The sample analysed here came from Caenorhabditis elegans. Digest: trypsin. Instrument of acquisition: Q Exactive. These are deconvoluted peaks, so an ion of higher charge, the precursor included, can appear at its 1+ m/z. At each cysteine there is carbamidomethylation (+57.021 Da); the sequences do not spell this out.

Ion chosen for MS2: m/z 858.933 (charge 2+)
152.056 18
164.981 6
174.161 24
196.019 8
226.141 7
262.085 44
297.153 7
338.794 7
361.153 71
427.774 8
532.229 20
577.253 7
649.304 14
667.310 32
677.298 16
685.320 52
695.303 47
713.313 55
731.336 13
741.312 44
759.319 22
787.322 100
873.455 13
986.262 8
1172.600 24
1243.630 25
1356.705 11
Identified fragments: 873.455 y8, 1172.600 y11 +DAL, 1243.630 y12 +A, 1356.705 y13 +L, 262.085 b2 +M[Oxidation]N, 361.153 b3 +V, 731.336 b7, 297.153 b3-CH4SO
Call: M[Oxidation]NVLADALNAINNAEK
Chance of being right: 90%
Mods: oxidation on M1
Chemical formula: C71H121N21O26S
Share of listed intensity explained: 30%
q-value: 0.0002
Measured neutral mass: 1715.851 Da